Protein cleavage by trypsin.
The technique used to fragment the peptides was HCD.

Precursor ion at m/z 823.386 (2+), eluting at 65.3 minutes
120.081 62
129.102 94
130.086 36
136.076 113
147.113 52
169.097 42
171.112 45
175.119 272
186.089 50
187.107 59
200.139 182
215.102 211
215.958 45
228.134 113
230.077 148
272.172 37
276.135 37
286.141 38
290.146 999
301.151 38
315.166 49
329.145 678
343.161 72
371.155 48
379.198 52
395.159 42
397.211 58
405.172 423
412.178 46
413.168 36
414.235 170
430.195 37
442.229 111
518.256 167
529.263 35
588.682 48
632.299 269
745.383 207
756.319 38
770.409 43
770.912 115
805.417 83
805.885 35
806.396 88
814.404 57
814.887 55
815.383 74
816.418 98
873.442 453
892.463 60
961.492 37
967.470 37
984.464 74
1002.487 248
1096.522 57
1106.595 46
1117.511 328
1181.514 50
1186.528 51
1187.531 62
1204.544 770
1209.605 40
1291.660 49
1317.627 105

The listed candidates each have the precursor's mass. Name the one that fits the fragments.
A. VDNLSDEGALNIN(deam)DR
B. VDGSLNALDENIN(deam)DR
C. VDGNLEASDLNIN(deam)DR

A, which is VDNLSDEGALNIN(deam)DR. Matched ions (b and y): 16 for A, 7 for B and 7 for C.

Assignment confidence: near certain
Assignments:
y2 290.15
y11 1204.54
b3 329.15
y8 873.44
y3 405.17
y10 1117.51
y1 175.12
y5 632.30
y9 1002.49
b2 215.10
y6 745.38
internal NL-CO 200.14
a4 414.24
y4 518.26
internal DN 230.08
internal NL 228.13
b4 442.23
y12 1317.63
y7 816.42
y9-H2O 984.46
internal DNL 343.16
y11-H2O M+1 1187.53
a2 187.11
y11-H2O 1186.53
internal NLS 315.17
a3 301.15
internal DNLS 430.20
b5 529.26